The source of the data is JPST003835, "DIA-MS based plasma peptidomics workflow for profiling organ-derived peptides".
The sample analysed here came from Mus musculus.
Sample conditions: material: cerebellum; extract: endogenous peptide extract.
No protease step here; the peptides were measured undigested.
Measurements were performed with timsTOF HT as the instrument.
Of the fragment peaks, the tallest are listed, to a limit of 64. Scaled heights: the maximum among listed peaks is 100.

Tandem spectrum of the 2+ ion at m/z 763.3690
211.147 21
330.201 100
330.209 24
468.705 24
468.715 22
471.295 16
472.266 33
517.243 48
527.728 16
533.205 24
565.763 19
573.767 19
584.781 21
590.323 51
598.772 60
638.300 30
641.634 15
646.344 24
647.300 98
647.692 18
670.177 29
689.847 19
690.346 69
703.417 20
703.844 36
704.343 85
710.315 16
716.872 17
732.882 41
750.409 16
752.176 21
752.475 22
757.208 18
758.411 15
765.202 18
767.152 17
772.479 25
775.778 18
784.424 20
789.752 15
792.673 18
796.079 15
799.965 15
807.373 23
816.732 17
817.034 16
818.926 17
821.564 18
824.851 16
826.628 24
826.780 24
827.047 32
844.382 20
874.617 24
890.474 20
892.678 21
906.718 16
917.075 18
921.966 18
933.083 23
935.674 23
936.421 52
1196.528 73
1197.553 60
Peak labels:
330.20,y3
468.72,b7++
517.24,b8++
590.32,y5
598.77,b9++
638.30,b10-H2O++
647.30,b10++
689.85,y11++
703.84,b11++
807.37,b6
936.42,b7
1196.53,b9
Proposed peptide: FPDRQYEPYPIT (confident)
Chemical formula: C72H100N16O21
Share of listed intensity explained: 33%
Backbone bonds with an ion: 7 of 11
Taxon: Mus musculus
Neutral mass: 1524.723 Da
Stretches of unproven order: P2-Y6